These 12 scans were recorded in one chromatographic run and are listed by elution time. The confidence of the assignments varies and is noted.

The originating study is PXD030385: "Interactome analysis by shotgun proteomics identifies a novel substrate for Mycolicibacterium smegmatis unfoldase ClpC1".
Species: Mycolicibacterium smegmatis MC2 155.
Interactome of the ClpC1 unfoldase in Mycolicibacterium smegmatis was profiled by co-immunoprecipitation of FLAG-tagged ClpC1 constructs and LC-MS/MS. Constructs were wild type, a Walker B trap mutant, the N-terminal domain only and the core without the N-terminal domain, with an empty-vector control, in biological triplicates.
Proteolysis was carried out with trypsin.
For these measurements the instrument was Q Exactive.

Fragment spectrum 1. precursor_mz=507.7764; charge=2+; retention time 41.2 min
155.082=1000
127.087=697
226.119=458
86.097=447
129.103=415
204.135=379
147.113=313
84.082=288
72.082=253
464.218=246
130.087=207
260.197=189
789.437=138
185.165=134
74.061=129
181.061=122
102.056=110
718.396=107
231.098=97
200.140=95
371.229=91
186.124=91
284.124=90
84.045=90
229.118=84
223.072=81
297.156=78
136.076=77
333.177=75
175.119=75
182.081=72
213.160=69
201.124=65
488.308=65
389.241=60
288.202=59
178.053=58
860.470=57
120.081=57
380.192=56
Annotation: {"147.113": "y1", "260.197": "y2", "389.241": "y3", "488.308": "y4", "718.396": "y6", "789.437": "y7", "860.470": "y8", "155.082": "b2", "226.119": "b3", "297.156": "b4", "129.103": "y1-H2O", "130.087": "y1-NH3", "371.229": "y3-H2O", "380.192": "b5-H2O", "127.087": "a2", "201.124": "EV-CO internal", "229.118": "EV internal", "231.098": "TE internal", "72.082": "immonium V", "74.061": "immonium T", "84.045": "immonium E-H2O", "84.082": "immonium K-NH3", "86.097": "immonium L/I", "102.056": "immonium E"}
Peptide matches:
1. [+26.0157]-AGAATEVELK 90%
Mass error: -1.1 ppm
Bonds covered: 7 of 9

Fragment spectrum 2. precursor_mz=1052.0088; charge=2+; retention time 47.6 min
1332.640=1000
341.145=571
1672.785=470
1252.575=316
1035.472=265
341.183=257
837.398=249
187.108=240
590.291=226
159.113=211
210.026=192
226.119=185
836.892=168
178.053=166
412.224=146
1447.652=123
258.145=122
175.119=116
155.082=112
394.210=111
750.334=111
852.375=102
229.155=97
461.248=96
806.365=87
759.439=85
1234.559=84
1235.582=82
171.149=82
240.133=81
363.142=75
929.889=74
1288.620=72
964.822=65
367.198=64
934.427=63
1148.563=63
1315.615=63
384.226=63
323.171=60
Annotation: {"175.119": "y1", "461.248": "y4", "590.291": "y5", "806.365": "y7", "934.427": "y8", "1035.472": "y9", "1148.563": "y10", "1235.582": "y11", "1332.640": "y12", "1672.785": "y16", "836.892": "y16 2+", "187.108": "b2", "258.145": "b3", "1315.615": "y12-NH3", "240.133": "b3-H2O", "341.183": "b4-H2O", "412.224": "b5-H2O", "159.113": "a2", "155.082": "PG internal", "226.119": "APG internal", "341.145": "PGAD internal", "837.398": "y16 2+ 13C"}
Peptide matches:
1. SVATAPGADPSITQTDENTAR selected as M+1 99%
Molecular formula: C85H140N26O36
Bonds covered: 12 of 20

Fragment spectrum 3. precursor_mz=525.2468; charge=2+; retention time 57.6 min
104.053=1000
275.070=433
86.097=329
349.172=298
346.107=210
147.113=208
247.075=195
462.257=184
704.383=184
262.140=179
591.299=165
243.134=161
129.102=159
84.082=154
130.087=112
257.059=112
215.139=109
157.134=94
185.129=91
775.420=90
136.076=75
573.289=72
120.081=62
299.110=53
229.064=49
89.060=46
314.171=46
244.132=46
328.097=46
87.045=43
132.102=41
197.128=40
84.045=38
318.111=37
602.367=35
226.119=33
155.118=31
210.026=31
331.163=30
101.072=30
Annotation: {"147.113": "y1", "262.140": "y2", "349.172": "y3", "462.257": "y4", "591.299": "y5", "704.383": "y6", "775.420": "y7", "275.070": "b2", "346.107": "b3", "129.102": "y1-H2O", "130.087": "y1-NH3", "244.132": "y2-H2O", "331.163": "y3-H2O", "573.289": "y5-H2O", "257.059": "b2-H2O", "328.097": "b3-H2O", "247.075": "a2", "318.111": "a3", "157.134": "AL-CO internal", "185.129": "AL internal", "215.139": "LE-CO internal", "243.134": "LE internal", "314.171": "ALE internal", "84.045": "immonium E-H2O", "84.082": "immonium K-NH3", "86.097": "immonium L/I", "104.053": "immonium M"}
Peptide matches:
1. [+27.9949]-DMALELSDK 80%

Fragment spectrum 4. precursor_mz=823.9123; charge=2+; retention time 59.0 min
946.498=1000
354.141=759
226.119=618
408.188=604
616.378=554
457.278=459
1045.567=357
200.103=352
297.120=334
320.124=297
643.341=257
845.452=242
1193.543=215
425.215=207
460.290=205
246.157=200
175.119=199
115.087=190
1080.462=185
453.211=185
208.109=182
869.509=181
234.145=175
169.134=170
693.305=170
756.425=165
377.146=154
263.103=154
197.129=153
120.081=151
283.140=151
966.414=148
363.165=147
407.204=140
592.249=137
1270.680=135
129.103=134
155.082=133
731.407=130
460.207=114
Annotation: {"175.119": "y1", "246.157": "y2", "460.290": "y4", "616.378": "y6", "731.407": "y7", "845.452": "y8", "946.498": "y9", "1045.567": "y10", "1270.680": "y12", "263.103": "b2", "320.124": "b3", "377.146": "b4", "283.140": "GPQ internal", "120.081": "immonium F"}
Peptide matches:
1. [+27.9949]-SFGGPQVTNDGVTIAR 85%
Molecular formula: C70H111N21O25
Mass error: +2.5 ppm
Bonds covered: 11 of 15

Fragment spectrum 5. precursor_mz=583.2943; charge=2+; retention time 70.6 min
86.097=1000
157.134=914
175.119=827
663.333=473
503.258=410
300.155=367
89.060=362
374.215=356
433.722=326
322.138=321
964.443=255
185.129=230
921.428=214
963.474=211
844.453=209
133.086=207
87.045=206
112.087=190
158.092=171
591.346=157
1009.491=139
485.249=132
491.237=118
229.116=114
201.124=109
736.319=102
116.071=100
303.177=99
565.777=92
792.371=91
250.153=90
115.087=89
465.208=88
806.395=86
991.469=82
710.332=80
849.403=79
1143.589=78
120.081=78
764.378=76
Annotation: {"175.119": "y1", "303.177": "y3", "374.215": "y4", "503.258": "y5", "844.453": "y8", "491.237": "y9 2+", "185.129": "b2", "322.138": "b3", "663.333": "b6", "792.371": "b7", "991.469": "b10", "158.092": "y1-NH3", "485.249": "y5-H2O", "964.443": "y9-NH3", "157.134": "a2", "764.378": "a7", "963.474": "a10", "201.124": "ID-CO internal", "229.116": "ID internal", "86.097": "immonium L/I", "112.087": "immonium R-NH3"}
Peptide matches:
1. AIDLIDEAGAR plus a sodium ion in place of a proton (+21.982 Da), site not determined 90%

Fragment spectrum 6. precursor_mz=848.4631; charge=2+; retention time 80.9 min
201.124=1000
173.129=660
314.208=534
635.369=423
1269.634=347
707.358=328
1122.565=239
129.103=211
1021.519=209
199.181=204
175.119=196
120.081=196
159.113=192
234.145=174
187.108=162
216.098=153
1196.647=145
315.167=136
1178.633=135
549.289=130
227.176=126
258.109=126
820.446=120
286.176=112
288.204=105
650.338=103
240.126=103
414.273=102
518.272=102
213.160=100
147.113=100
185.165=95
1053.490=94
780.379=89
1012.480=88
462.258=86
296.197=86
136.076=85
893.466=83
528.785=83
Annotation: {"147.113": "y1", "234.145": "y2", "462.258": "y4", "549.289": "y5", "650.338": "y6", "707.358": "y7", "820.446": "y8", "1021.519": "y10", "1122.565": "y11", "1269.634": "y12", "201.124": "b2", "314.208": "b3", "129.103": "y1-H2O", "296.197": "b3-H2O", "173.129": "a2", "185.165": "VL-CO internal", "199.181": "LI-CO internal", "213.160": "VL internal", "227.176": "LI internal", "315.167": "SNL internal", "120.081": "immonium F"}
Peptide matches:
1. TVLIFTSNLGTSDISK 99%
Molecular formula: C75H126N18O26
Mass error: +1.5 ppm
Bonds covered: 12 of 15

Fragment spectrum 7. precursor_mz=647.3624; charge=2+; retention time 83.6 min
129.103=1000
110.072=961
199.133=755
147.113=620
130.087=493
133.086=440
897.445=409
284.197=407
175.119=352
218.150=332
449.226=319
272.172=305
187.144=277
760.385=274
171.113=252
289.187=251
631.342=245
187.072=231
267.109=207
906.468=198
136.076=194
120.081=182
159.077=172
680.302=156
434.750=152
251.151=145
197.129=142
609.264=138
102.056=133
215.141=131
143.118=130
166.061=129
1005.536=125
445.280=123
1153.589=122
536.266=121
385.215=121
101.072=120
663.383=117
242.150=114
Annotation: {"147.113": "y1", "218.150": "y2", "289.187": "y3", "445.280": "y5", "631.342": "y7", "760.385": "y8", "897.445": "y9", "449.226": "y9 2+", "171.113": "b2", "284.197": "b3", "663.383": "b6", "906.468": "b9", "1005.536": "b10", "129.103": "y1-H2O", "130.087": "y1-NH3", "143.118": "a2", "159.077": "EG-CO internal", "187.072": "EG internal", "242.150": "VAA internal", "251.151": "IH internal", "267.109": "HE internal", "102.056": "immonium E", "110.072": "immonium H"}
Peptide matches:
1. LGLIHEGEGVAAK 99%
Molecular formula: C57H96N16O18
Mass error: +1.1 ppm
Bonds covered: 10 of 12

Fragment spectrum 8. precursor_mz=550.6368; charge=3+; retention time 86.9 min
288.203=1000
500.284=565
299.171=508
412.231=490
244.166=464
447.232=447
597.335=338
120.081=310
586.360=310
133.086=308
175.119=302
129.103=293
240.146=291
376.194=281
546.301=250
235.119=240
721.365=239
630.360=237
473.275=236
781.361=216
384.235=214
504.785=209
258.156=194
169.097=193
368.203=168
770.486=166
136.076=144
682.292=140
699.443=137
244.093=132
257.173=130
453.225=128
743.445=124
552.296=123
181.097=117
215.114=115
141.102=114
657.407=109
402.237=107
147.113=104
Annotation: {"147.113": "y1", "244.166": "y2", "402.237": "y4", "473.275": "y5", "586.360": "y6", "699.443": "y7", "770.486": "y8", "682.292": "b6", "781.361": "b7", "129.103": "y1-H2O", "453.225": "PHFA internal", "552.296": "PHFAV internal", "120.081": "immonium F"}
Peptide matches:
1. NDPHFAVPAIIASAPK selected as M+2 99%
Molecular formula: C76H118N20O21
Bonds covered: 9 of 15

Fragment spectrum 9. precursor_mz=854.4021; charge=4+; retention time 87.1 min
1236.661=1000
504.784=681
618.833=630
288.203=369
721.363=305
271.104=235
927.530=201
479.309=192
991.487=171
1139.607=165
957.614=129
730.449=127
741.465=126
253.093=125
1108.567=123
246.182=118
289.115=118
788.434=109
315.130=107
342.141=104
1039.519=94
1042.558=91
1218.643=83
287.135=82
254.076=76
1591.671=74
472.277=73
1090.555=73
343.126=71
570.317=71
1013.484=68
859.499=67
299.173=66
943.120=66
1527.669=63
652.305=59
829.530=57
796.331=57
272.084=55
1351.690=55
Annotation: {"246.182": "y2", "472.277": "y4", "741.465": "y6", "927.530": "y8", "1042.558": "y9", "1139.607": "y10", "1236.661": "y11", "618.833": "y11 2+", "1351.690": "y12", "289.115": "b3", "1218.643": "y11-H2O", "271.104": "b3-H2O", "342.141": "b4-H2O", "343.126": "b4-NH3", "253.093": "HD internal", "287.135": "SAQ internal", "299.173": "AQV internal", "652.305": "PPDADR internal"}
Peptide matches:
1. SNSAQVTDIEQN[+0.9840]KTDFM[+15.9949]HDPPDADRLPEVK 30%
2. SNSAQ[+0.9840]VTDIEQNKTDFM[+15.9949]HDPPDADRLPEVK 15%
3. SNSAQVTDIEQ[+0.9840]NKTDFM[+15.9949]HDPPDADRLPEVK 15%
4. SNSAQVTDIEQNKTDFM[+15.9949]HDPPDADRLPEVK selected as M+1 15%

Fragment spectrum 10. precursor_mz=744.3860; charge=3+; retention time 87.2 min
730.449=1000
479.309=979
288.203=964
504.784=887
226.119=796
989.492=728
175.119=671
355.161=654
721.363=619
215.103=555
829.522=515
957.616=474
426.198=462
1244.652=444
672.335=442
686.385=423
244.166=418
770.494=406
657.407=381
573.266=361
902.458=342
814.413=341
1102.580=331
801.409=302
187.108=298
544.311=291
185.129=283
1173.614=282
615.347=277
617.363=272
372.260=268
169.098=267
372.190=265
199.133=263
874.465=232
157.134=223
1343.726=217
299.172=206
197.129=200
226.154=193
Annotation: {"244.166": "y2", "372.260": "y3", "544.311": "y5", "615.347": "y6", "686.385": "y7", "801.409": "y8", "902.458": "y9", "989.492": "y10", "1102.580": "y11", "1173.614": "y12", "1244.652": "y13", "1343.726": "y14", "215.103": "b2", "226.154": "y2-H2O", "299.172": "y6-H2O 2+", "187.108": "a2", "355.161": "PQE internal", "372.190": "AGDK internal", "426.198": "PQEA internal", "573.266": "PQEAF internal", "672.335": "PQEAFV internal"}
Peptide matches:
1. VDVPQEAFVAALSTDAAGDKPK selected as M+2 95%
Molecular formula: C98H157N25O34
Bonds covered: 13 of 21

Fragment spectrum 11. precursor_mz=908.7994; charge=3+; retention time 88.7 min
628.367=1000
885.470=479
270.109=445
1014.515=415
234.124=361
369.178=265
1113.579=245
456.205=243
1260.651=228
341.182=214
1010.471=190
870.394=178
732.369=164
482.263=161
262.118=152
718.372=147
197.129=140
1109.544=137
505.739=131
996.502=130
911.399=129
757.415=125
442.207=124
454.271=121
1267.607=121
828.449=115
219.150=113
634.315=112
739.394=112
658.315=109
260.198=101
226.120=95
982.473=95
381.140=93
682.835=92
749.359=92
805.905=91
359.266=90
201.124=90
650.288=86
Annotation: {"260.198": "y2", "359.266": "y3", "628.367": "y6", "757.415": "y7", "828.449": "y8", "885.470": "y9", "1014.515": "y10", "1113.579": "y11", "1260.651": "y12", "262.118": "b2", "911.399": "b8", "456.205": "b8 2+", "1010.471": "b9", "505.739": "b9 2+", "1109.544": "b10", "1267.607": "b12", "682.835": "b13 2+", "732.369": "b14 2+", "805.905": "b15 2+", "739.394": "y7-H2O", "996.502": "y10-H2O", "234.124": "a2", "982.473": "a9", "197.129": "PV internal", "201.124": "VT internal", "270.109": "DGP internal", "369.178": "PGDV internal", "482.263": "PGDVL internal"}
Peptide matches:
1. NFDKDGPHVVTGPVFVEGAEPGDVLK selected as M+1 99%
Molecular formula: C123H187N31O39
Bonds covered: 15 of 25

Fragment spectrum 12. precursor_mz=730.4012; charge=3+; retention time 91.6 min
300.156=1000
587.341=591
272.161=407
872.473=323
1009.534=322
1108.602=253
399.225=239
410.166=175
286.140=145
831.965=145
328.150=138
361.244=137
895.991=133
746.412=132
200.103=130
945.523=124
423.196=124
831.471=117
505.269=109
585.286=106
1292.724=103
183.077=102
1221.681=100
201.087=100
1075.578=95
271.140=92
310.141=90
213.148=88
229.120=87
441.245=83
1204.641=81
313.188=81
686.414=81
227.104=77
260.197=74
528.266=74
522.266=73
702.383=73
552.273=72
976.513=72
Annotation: {"260.197": "y2", "361.244": "y3", "587.341": "y5", "686.414": "y6", "872.473": "y8", "1009.534": "y9", "505.269": "y9 2+", "1108.602": "y10", "1221.681": "y11", "1292.724": "y12", "746.412": "y14 2+", "831.471": "y16 2+", "895.991": "y17 2+", "945.523": "y18 2+", "201.087": "b2", "300.156": "b3", "399.225": "b4", "528.266": "b5", "585.286": "b6", "702.383": "y13-NH3 2+", "183.077": "b2-H2O", "272.161": "a3", "200.103": "AQ internal", "227.104": "PE internal", "229.120": "VE internal", "271.140": "AQA internal", "286.140": "VEG internal", "310.141": "PET-H2O internal", "313.188": "LAQ internal", "328.150": "PET internal", "423.196": "VHGE internal", "831.965": "y16 2+ 13C"}
Peptide matches:
1. [+27.9949]-TAVVEGLAQAIVHGEVPETLK 90%
Molecular formula: C97H161N25O32
Mass error: +3.6 ppm
Bonds covered: 15 of 20